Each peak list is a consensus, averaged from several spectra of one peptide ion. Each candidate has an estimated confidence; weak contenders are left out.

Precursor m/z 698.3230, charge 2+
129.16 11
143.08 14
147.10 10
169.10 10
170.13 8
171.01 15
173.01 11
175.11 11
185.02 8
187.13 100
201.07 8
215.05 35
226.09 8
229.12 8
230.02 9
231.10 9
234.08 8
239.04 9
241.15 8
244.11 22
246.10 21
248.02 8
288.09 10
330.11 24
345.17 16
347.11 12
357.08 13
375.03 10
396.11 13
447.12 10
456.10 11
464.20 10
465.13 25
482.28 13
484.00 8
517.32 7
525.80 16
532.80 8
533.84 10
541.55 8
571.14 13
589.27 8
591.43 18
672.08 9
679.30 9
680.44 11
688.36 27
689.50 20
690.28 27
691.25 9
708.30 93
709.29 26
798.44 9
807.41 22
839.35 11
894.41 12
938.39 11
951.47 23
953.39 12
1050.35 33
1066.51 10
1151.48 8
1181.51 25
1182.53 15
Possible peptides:
1. DVDDGSVPEHTPK - very strong
Mods: none
Chemical formula: C58H90N16O24
Intensity explained: 55%
Fragment ions:
m/z 129.16: y1-H2O
m/z 147.10: y1
m/z 187.13: a2
m/z 215.05: b2
m/z 226.09: y2-H2O
m/z 244.11: y2
m/z 330.11: b3
m/z 345.17: y3
m/z 464.20: y4-H2O
m/z 482.28: y4
m/z 484.00: b5-H2O
m/z 517.32: b10-H2O 2+
m/z 533.84: y10 2+
m/z 571.14: b6-H2O
m/z 589.27: b6
m/z 591.43: y11 2+
m/z 688.36: b7
m/z 708.30: y6
m/z 709.29: y6 M+1
m/z 807.41: y7
m/z 894.41: y8
m/z 951.47: y9
m/z 1066.51: y10
m/z 1181.51: y11
m/z 1182.53: y11 M+1

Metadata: Taxonomy: Zea mays. How were the ions fragmented? By HCD. Fragment m/z values are accurate only to about 0.5.